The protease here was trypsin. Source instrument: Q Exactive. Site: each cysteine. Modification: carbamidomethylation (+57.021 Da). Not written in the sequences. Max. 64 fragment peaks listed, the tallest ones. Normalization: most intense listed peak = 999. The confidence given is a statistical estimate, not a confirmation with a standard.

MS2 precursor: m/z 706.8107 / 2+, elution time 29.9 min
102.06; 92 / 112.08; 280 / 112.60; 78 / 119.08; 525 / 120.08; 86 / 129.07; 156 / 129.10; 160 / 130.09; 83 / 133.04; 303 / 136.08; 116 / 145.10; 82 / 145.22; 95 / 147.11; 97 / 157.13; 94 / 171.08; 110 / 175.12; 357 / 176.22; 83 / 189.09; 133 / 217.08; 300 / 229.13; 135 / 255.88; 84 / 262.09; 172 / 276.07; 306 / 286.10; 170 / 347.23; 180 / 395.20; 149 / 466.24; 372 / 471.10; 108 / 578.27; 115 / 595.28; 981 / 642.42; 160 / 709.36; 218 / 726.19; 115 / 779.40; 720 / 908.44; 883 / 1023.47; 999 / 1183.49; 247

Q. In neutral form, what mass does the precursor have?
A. Evaluating 2 × (m/z − 1.00728) gives 1411.607 Da.

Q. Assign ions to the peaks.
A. y1 +R at 175.12, y3 +GY at 395.20, y4 +A at 466.24, y5 +E at 595.28, y7 +AI at 779.40, y8 +E at 908.44, y9 +D at 1023.47, b2 +GA at 129.07, internal TC at 262.09, internal CD at 276.07, imm. E at 102.06, imm. C(cam) at 133.04, imm. Y at 136.08

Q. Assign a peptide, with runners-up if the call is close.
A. GATCDEAIEAGYR (very strong)

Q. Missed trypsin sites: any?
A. Missed cleavages: none.

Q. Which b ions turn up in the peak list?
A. b2.

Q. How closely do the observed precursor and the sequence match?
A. Calculated m/z 706.8092 implies an error of +2.2 ppm.